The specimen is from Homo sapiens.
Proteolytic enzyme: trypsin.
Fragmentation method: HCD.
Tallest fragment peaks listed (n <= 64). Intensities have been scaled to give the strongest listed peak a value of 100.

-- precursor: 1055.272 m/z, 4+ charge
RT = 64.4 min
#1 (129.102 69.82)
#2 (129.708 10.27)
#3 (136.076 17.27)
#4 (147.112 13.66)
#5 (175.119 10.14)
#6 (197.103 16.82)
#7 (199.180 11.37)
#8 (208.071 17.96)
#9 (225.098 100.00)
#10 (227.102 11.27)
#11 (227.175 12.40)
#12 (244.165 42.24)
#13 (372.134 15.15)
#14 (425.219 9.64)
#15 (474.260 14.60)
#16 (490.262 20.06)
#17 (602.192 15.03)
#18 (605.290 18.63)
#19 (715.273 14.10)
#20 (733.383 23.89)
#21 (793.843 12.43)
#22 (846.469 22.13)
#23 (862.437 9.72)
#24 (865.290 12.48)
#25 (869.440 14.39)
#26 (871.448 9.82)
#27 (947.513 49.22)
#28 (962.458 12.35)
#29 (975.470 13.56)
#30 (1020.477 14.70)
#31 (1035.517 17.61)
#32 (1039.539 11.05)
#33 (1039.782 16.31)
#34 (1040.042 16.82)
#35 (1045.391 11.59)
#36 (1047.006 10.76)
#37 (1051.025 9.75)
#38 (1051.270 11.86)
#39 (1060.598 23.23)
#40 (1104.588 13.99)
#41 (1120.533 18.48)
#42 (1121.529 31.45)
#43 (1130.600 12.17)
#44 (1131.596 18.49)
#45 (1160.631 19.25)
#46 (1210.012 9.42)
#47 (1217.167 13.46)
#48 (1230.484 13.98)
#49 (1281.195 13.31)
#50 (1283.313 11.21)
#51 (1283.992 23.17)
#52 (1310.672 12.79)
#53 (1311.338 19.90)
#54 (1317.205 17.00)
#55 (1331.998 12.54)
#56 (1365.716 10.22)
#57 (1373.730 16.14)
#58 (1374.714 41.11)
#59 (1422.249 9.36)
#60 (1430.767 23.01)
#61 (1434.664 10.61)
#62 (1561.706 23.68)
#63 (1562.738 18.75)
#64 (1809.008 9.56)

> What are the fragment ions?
[(129.102, "y(1)-H2O+"), (136.076, "imm Y"), (147.112, "y(1)+"), (197.103, "a(2)+"), (199.180, "int. LI-CO"), (225.098, "b(2)+"), (227.175, "int. LI"), (372.134, "b(3)+"), (474.260, "y(8)++"), (490.262, "y(4)+"), (602.192, "b(5)+"), (605.290, "y(5)+"), (715.273, "b(6)+"), (733.383, "y(6)+"), (793.843, "b(14)++"), (846.469, "y(7)+"), (871.448, "y(15)-NH3++"), (947.513, "y(8)+"), (1020.477, "b(26)+++"), (1039.539, "y(17)++"), (1040.042, "y(17)++ M+1"), (1045.391, "b(9)+"), (1051.025, "p-NH3++++"), (1051.270, "p-NH3++++ M+1"), (1060.598, "y(9)+"), (1130.600, "y(29)+++"), (1230.484, "b(11)+"), (1281.195, "y(21)++"), (1331.998, "y(34)+++"), (1365.716, "y(23)-NH3++"), (1422.249, "y(24)-NH3++"), (1430.767, "y(24)++")]

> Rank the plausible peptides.
  SHM[Oxidation]DDLNSENAKLDAELIQYREDLNQVITIKDSQQK (confidence 99%)

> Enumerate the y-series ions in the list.
y1, y4, y5, y6, y7, y8, y9, y17, y21, y24, y29 and y34.